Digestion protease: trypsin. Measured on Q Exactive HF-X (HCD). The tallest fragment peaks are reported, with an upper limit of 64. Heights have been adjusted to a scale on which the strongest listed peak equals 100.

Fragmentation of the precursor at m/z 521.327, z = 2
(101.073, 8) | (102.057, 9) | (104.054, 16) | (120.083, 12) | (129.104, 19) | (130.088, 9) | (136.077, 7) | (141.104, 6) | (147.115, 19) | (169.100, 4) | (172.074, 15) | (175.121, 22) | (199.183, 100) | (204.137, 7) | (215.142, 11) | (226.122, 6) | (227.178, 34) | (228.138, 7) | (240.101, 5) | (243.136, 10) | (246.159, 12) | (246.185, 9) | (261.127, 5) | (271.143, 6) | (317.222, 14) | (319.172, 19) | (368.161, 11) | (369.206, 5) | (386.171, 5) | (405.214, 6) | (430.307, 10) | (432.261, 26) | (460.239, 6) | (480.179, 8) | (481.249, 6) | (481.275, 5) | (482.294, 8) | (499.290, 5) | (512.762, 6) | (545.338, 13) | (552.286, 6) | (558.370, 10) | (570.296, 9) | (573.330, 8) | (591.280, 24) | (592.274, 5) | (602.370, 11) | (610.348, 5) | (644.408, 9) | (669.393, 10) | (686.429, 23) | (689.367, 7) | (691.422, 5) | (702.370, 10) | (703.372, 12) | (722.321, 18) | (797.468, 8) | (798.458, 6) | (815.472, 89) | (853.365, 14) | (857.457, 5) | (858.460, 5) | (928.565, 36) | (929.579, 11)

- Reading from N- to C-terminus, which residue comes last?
  Lysine [K].

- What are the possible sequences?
  ILEQQLAVK
Probability correct: 0.99

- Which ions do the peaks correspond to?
  147.115 y1, 246.185 y2, 317.222 y3, 430.307 y4, 558.370 y5, 686.429 y6, 815.472 y7, 928.565 y8, 227.178 b2, 129.104 y1-H2O, 130.088 y1-NH3, 797.468 y7-H2O, 199.183 a2, 215.142 LE-CO internal, 243.136 LE internal, 368.161 EQQ-H2O internal, 386.171 EQQ internal, 101.073 imm. Q, 102.057 imm. E
Likely interfering peptide: RMTALEPASLQDAR (3+), giving 175.121 y1, 246.159 y2, 460.239 b4, 689.367 y6, 702.370 b6, 857.457 y8